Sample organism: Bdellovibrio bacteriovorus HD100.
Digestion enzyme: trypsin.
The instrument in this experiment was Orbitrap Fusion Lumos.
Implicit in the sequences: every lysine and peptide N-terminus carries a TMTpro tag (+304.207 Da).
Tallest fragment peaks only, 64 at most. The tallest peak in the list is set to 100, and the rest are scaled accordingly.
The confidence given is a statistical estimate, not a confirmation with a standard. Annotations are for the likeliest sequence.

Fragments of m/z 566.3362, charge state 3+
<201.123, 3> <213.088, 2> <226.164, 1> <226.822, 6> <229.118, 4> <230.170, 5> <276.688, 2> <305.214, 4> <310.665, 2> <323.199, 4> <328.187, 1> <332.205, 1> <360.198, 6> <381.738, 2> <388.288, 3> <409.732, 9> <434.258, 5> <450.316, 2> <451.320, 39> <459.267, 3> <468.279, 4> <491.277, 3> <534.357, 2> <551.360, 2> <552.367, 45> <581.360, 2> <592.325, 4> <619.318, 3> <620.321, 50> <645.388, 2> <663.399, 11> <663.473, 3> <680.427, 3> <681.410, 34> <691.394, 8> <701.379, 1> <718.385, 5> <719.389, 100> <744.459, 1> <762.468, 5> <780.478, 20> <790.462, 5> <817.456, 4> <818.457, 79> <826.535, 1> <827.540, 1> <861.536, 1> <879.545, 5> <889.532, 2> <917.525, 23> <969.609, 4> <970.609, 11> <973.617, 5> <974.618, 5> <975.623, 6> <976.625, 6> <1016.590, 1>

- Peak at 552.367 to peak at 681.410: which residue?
  Gap: 129.043 | Match: glutamate (E) | Residue mass: 129.043

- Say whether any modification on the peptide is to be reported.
  No reportable modification.

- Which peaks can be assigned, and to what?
  201.12 is internal EV-CO, 226.16 is y1 2+, 229.12 is internal EV, 276.69 is y2 2+, 305.21 is cleaved tag, 328.19 is internal EVV, 332.21 is y3-H2O 2+, 381.74 is y4-H2O 2+, 434.26 is b1, 451.32 is y1, 491.28 is b2, 534.36 is y2-H2O, 552.37 is y2, 592.33 is a3, 620.32 is b3, 663.40 is y3-H2O, 681.41 is y3, 691.39 is a4, 701.38 is b4-H2O, 719.39 is b4, 762.47 is y4-H2O, 780.48 is y4, 790.46 is a5, 818.46 is b5, 861.54 is y5-H2O, 879.55 is y5, 889.53 is a6, 917.53 is b6, 1016.59 is b7

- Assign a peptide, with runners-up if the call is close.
  EGEVVVVETK
How sure: 99%
Close rivals: none close

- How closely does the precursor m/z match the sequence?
  The deviation from the calculated m/z of 566.3374 is -2.1 ppm.

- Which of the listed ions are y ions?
  y1, y2, y3, y4 and y5.